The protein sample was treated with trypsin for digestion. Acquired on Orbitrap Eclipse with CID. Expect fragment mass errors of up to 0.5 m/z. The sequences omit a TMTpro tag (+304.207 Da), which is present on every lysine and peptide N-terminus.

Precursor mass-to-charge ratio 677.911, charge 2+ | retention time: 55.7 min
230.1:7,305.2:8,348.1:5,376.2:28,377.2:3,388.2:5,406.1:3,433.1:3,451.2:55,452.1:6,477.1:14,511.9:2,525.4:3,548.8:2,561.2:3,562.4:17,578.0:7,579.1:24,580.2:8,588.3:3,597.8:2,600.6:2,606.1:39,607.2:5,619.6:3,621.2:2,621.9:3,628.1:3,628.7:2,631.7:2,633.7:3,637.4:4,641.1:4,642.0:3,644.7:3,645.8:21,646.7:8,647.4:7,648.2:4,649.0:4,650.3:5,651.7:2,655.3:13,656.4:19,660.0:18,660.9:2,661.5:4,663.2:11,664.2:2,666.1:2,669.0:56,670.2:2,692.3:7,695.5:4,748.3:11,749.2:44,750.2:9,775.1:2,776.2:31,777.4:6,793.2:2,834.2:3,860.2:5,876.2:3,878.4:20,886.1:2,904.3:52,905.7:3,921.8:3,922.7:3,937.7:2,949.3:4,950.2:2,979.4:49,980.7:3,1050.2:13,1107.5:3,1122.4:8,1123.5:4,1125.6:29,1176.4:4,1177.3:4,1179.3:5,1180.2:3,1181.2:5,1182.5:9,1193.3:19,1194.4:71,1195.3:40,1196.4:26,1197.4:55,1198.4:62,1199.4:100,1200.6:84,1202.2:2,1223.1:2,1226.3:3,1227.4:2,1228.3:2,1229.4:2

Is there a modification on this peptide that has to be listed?
The answer is no.

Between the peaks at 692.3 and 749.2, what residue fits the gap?
The separation is 56.9, consistent with glycine (G) at residue mass 57.0.

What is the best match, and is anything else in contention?
#1 ATEGLQK, near certain, 99%

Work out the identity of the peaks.
y1 451.2
y2 579.1
y3 692.3
y4 749.2
y5 878.4
y6 979.4
b1 376.2
b2 477.1
b3 606.1
b4 663.2
b5 776.2
b6 904.3
y2-H2O 561.2
b3-H2O 588.3
a1 348.1
a5 748.3
parent-H2O(2+) 669.0
b1 isotope 377.2
y1 isotope 452.1
y2 isotope 580.2
b3 isotope 607.2
b4 isotope 664.2
y4 isotope 750.2